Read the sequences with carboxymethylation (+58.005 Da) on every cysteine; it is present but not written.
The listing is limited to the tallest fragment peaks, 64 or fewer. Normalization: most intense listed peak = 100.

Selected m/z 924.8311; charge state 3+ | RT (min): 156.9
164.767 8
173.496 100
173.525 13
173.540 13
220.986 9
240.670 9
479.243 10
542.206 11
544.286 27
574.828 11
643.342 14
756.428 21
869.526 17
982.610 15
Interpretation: SNYLLNTTIAGVEEADVILLVGTNPR (0.60)
Observed mass: 2771.471 Da
Peak annotations:
m/z 544.286: y5
m/z 643.342: y6
m/z 756.428: y7
m/z 869.526: y8
m/z 982.610: y9

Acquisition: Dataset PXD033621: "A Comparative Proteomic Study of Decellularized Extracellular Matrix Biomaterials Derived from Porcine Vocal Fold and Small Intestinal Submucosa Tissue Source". Sample species: Sus scrofa. Experimental condition: material: vocal fold; treatment: native (not decellularized). Digested with trypsin. The mass spectrometer was Orbitrap Fusion.